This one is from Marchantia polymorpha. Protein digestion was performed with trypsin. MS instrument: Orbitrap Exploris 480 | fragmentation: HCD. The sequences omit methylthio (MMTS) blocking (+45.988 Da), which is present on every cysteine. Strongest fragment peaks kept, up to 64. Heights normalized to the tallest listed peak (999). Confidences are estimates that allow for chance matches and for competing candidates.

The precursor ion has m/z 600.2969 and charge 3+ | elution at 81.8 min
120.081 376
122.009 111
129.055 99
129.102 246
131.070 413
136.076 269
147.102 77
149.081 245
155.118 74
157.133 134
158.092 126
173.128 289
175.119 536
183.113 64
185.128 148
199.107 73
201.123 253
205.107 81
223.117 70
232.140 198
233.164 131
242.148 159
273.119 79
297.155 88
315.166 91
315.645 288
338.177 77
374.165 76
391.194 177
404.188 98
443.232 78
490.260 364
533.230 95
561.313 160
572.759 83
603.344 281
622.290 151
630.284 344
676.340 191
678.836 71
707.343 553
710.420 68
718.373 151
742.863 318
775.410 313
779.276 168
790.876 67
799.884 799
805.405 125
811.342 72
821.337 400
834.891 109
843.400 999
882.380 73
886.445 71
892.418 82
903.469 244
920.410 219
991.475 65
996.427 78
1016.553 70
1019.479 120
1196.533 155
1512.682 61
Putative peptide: LSNAGLVSETSDIVTDR and a sodium ion in place of a proton (+21.982 Da), position not fixed by the fragments
Confidence: 90%
Fragment assignments: [(158.092, "y1-17"), (173.128, "a2"), (175.119, "y1"), (183.113, "b2-18"), (201.123, "b2"), (242.148, "internal AGL"), (273.119, "y2-17"), (297.155, "b3-18"), (315.166, "b3"), (374.165, "y3-17"), (391.194, "y3"), (490.260, "y4"), (572.759, "y10(2+)"), (603.344, "y5"), (622.290, "y11(2+)"), (678.836, "y12(2+)"), (707.343, "y13(2+)"), (718.373, "y6"), (742.863, "y14(2+)"), (790.876, "y15-18(2+)"), (799.884, "y15(2+)"), (805.405, "y7"), (834.891, "y16-17(2+)"), (843.400, "y16(2+)"), (1196.533, "b12")]